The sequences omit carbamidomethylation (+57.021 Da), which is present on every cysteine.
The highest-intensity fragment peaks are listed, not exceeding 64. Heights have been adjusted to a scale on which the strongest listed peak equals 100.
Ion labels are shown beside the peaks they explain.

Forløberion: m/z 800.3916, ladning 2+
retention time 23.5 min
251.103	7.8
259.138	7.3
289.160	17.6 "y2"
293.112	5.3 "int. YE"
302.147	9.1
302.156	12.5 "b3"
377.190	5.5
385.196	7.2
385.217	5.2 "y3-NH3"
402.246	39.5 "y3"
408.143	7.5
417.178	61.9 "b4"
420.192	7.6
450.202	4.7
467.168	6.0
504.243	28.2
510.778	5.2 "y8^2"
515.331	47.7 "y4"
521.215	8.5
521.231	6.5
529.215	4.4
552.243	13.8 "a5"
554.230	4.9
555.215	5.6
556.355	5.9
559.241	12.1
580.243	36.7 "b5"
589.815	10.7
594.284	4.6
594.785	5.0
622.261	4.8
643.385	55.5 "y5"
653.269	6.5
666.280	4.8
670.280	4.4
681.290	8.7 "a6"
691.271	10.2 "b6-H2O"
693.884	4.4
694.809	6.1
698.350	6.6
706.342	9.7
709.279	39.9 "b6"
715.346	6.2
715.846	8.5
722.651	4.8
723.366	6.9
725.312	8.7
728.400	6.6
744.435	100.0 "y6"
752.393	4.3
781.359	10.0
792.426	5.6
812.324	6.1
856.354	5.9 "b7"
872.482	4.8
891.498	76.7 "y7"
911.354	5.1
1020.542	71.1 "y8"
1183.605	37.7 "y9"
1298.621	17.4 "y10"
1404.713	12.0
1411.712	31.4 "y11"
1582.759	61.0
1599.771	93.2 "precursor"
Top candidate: GMLDYEFTQLINR
Assignment confidence: firm
Chemical formula: C71H110N18O22S; Calculated monoisotopic mass: 1598.7763 Da; Mass error: -4.8 ppm; Share of listed intensity explained: 69%; Bonds covered: 10 of 12; Protein match: Nicotinate-nucleotide adenylyltransferase (Amuc_2124, B2UPQ5); Residues: 79-91; Precursor neutral mass: 1598.769 Da; Order not shown by the fragments: G1-M2, N12-R13

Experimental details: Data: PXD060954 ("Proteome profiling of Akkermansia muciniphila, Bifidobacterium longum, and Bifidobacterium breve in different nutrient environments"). The specimen is from Akkermansia muciniphila ATCC BAA-835. The sample: strain: ATCC BAA-835; treatment: monoculture; medium: BHI base medium; material: cell pellet; time: 24 h. Digestion: trypsin. These spectra were measured on timsTOF Pro.